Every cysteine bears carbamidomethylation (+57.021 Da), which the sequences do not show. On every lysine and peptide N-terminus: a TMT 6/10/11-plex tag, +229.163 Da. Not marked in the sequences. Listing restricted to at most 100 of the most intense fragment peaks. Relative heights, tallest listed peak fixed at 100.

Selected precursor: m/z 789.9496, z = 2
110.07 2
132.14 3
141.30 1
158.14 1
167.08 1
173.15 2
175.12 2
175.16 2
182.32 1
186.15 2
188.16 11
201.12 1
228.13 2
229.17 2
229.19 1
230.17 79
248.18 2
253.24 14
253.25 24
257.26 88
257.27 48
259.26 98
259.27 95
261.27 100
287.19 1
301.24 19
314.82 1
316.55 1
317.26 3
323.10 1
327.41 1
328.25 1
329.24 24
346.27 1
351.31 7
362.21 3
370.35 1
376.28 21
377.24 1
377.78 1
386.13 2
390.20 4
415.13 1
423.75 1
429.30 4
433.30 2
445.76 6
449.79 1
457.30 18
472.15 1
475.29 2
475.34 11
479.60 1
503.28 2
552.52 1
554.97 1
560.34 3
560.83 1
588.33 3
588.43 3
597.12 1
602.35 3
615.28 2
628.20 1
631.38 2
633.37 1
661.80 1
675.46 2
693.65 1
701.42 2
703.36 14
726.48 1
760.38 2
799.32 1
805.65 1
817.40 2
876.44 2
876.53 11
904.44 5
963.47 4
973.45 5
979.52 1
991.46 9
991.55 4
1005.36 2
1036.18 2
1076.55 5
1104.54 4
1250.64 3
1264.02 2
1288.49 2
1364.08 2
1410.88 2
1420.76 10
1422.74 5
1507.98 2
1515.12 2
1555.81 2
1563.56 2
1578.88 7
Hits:
#1 VQMDGGSSIVK	firm, 99%
Monoisotopic mass: 1577.8853 Da
Error: -0.4 ppm
Matched intensity: 29%
Cleavages seen: 10 of 10
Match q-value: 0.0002
Taxon: Mytilus galloprovincialis
Observed mass: 1577.885 Da
Fragment matches:
m/z 376.28: y1 +K
m/z 475.34: y2 +V
m/z 588.43: y3 +I
m/z 675.46: y4 +S
m/z 876.53: y7 +GGS
m/z 991.55: y8 +D
m/z 329.24: b1 +V
m/z 457.30: b2 +Q
m/z 588.33: b3 +M
m/z 703.36: b4 +D
m/z 760.38: b5 +G
m/z 817.40: b6 +G
m/z 904.44: b7 +S
m/z 991.46: b8 +S
m/z 1104.54: b9 +I
m/z 973.45: b8-H2O
m/z 301.24: a1
m/z 429.30: a2
m/z 560.34: a3
m/z 876.44: a7
m/z 963.47: a8
m/z 1578.88: precursor
m/z 230.17: intact tag

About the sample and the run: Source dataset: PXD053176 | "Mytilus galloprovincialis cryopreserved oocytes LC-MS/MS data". Sampled organism(s): Mytilus galloprovincialis. Recorded for this sample: material: oocytes; multiplexed conditions: seawater control, DMSO 1.5 M, ethylene glycol 1.5 M, each cryoprotectant with flash freezing or monitored slow freezing; fraction: 5. The proteins had been digested by trypsin. The measurements were made on LTQ Orbitrap Elite.